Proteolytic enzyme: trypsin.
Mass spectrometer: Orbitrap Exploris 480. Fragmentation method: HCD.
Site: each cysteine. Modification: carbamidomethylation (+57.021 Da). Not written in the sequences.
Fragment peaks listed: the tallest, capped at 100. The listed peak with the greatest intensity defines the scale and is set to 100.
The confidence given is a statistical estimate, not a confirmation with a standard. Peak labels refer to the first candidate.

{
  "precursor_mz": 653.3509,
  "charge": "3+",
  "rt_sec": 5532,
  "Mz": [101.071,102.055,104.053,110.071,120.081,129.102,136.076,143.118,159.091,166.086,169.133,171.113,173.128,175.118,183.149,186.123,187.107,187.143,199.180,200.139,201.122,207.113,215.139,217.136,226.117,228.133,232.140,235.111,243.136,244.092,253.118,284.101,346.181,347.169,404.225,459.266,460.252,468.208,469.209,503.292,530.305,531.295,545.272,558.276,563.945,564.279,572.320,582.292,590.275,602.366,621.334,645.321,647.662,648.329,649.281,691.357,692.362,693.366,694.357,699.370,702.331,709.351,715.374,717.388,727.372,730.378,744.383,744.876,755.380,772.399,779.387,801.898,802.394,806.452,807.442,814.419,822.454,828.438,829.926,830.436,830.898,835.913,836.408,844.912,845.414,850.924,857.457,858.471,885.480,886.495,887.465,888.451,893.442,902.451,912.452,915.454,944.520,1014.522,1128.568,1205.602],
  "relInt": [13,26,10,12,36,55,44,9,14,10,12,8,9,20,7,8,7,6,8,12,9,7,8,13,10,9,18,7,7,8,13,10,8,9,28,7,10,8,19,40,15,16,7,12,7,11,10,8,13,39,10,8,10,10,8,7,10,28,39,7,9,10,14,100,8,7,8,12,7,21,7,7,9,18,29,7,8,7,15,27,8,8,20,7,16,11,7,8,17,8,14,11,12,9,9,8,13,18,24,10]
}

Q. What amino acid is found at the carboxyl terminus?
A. R, arginine.

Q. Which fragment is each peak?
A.
175.118	y1
404.225	y3
503.292	y4
602.366	y5
717.388	y6
944.520	y8
545.272	b5
715.374	b7
772.399	b8
885.480	b9
1014.522	b10
1128.568	b11
699.370	y6-H2O
755.380	b8-NH3
228.133	internal-GLG
101.071	Imm-Q
102.055	Imm-E
120.081	Imm-F

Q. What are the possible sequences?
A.
  APFTQGLGLENIDVVTQR [99%]
Probably co-isolated: KNAMFVPHYTLNANSIIYALNGR (4+, m/z 652.59): y2 232.140, y3 346.181, y4 459.266, y5 530.305, b6 691.357, y6 693.366, y7 806.452